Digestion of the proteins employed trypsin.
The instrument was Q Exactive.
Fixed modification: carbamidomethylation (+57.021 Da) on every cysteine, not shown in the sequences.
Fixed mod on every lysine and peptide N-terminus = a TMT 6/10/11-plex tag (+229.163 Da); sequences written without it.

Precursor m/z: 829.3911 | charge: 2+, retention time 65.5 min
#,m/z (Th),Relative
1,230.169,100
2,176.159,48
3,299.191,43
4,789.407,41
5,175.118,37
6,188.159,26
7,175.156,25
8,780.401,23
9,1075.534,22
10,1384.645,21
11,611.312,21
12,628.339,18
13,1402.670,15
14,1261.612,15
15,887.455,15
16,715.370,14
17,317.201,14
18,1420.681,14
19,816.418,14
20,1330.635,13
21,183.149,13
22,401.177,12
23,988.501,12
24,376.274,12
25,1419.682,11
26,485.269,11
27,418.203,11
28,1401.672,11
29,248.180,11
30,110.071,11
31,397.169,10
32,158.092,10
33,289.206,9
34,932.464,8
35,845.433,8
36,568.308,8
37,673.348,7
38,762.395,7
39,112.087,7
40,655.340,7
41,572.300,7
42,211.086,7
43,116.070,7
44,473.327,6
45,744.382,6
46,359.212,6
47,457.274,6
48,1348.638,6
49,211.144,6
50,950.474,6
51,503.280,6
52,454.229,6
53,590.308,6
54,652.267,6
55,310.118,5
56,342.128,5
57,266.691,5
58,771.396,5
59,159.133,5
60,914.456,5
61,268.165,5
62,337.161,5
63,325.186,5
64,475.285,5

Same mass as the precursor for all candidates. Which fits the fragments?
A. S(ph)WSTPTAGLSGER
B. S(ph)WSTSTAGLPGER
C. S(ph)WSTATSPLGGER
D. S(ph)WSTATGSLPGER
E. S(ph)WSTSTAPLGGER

C
b and y ions matched: 6 for A, 7 for B, 10 for C, 8 for D and 8 for E.

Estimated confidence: almost certain, 99%
Ions assigned:
  230.17 cleaved tag
  175.12 y1
  780.40 parent-H3PO4²⁺
  1075.53 y11
  611.31 y6-NH3
  628.34 y6
  1261.61 y12
  887.46 y9
  715.37 y7
  816.42 y8
  401.18 y4-NH3
  988.50 y10
  485.27 b2-H3PO4
  418.20 y4
  397.17 b1
  158.09 y1-NH3
  932.46 b7-H3PO4
  845.43 b6-H3PO4
  673.35 b4-H3PO4
  112.09 R-NH3 immonium
  572.30 b3-H3PO4
  744.38 b5-H3PO4
  454.23 PLGGE internal
  652.27 b3-H2O
  268.17 PLG internal
  325.19 PLGG internal